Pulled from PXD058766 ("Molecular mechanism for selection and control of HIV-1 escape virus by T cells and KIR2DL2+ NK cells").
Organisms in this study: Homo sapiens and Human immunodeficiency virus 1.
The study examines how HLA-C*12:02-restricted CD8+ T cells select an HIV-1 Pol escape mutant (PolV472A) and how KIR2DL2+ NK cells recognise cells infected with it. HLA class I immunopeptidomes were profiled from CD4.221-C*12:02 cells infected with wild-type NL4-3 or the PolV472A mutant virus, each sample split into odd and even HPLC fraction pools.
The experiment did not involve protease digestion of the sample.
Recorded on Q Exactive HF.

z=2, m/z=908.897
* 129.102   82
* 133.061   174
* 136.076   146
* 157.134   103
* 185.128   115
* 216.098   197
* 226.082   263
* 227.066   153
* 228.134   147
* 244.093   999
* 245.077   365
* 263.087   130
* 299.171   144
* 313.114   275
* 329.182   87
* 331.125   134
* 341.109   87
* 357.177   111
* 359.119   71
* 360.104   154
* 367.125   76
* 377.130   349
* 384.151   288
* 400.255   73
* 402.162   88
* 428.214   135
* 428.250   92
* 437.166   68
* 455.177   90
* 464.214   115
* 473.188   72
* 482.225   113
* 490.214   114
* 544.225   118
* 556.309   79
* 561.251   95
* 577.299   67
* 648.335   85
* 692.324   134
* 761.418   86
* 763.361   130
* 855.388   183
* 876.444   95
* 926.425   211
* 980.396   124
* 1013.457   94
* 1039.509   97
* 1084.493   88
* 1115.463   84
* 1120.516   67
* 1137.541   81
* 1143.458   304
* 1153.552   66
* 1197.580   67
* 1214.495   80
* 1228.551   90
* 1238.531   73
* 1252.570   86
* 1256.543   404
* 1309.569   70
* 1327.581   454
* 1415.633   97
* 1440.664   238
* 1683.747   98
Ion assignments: 263.087 = y2 +ED | 377.130 = y3 +N | 490.214 = y4 +L | 561.251 = y5 +A | 1137.541 = y10 | 1252.570 = y11 +D | 1415.633 = y12 +Y | 244.093 = b2 +DQ | 331.125 = b3 +S | 402.162 = b4 +A | 980.396 = b9 | 1143.458 = b10 +Y | 1256.543 = b11 +I | 1327.581 = b12 +A | 1440.664 = b13 +L | 1683.747 = b15 +NE | 245.077 = y2-H2O | 359.119 = y3-H2O | 360.104 = y3-NH3 | 473.188 = y4-NH3 | 544.225 = y5-NH3 | 1120.516 = y10-NH3 | 226.082 = b2-H2O | 227.066 = b2-NH3 | 313.114 = b3-H2O | 384.151 = b4-H2O | 1238.531 = b11-H2O | 1309.569 = b12-H2O | 216.098 = a2 | 1115.463 = a10 | 1228.551 = a11 | 157.134 = IA-CO internal | 185.128 = IA internal | 228.134 = LN internal | 299.171 = ALN internal | 357.177 = LNE internal | 428.214 = ALNE internal | 437.166 = SAYD internal | 464.214 = YDGK internal | 136.076 = immonium Y
Candidate sequences:
#1 DQSAYDGKDYIALNED (confidence 0.99)
Monoisotopic mass: 1815.7799 Da
Bonds covered: 12 of 15
Protein's organism: Homo sapiens